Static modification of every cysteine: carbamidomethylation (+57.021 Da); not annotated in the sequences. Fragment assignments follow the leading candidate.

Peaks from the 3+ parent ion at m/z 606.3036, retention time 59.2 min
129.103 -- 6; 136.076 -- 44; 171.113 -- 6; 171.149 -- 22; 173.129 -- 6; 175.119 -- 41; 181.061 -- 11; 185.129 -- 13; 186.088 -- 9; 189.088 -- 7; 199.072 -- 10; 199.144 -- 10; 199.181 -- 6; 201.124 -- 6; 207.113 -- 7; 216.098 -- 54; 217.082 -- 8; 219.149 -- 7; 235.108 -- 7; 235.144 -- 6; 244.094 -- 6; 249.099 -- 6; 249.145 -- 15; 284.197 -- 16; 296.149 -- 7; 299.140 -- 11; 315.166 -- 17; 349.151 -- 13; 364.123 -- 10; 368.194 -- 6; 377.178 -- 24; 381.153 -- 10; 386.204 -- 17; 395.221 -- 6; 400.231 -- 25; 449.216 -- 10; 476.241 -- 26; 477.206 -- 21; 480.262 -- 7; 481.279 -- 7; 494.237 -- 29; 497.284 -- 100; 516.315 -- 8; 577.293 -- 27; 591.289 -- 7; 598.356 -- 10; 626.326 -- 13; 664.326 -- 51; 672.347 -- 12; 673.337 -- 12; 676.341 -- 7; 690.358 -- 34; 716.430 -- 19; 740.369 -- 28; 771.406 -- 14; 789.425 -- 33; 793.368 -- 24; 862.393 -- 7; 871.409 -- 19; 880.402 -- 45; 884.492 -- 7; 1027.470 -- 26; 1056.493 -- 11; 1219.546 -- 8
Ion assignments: immonium Y = 136.08, y1 = 175.12, b2-NH3 = 199.07, b2 = 216.10, y5²⁺ = 249.15, internal-VAL = 284.20, b3 = 315.17, internal-YGQ = 349.15, b4-H2O = 368.19, b4 = 386.20, y4 = 400.23, y5-NH3 = 480.26, b5-H2O = 481.28, y5 = 497.28, b6 = 598.36, y6 = 626.33, y7 = 740.37, y8 = 871.41, y10 = 1056.49, y11 = 1219.55
Interpretation: SQVALVYGQMNEPPGAR (prob. 99%)
Mods: none
Molecular formula: C78H125N23O25S
Calculated mass: 1815.8938 Da
Bond coverage: 11 of 16
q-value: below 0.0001
Source protein: ATP synthase subunit beta (atpD, A1B8P0)
Taxon: Paracoccus denitrificans
Order not fixed by the main ion series: S1-Q2, L5-V6, G8-Q9, P14-A16
Probable co-eluting peptide: QHDIPVVFSESTVSDR (3+, m/z 605.97): y3 = 377.18, b3 = 381.15, b4 = 494.24, y5 = 577.29, b5 = 591.29, y6 = 664.33, b6 = 690.36, b7 = 789.43, y7 = 793.37, y8 = 880.40, y9 = 1027.47

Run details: The sample comes from Paracoccus denitrificans PD1222. Recorded for this sample: strain: PD1222; material: cells; time: mid-exponential phase; extract: SDS lysate, tryptic peptides (SP3). The protease used was trypsin. Measured on Q Exactive.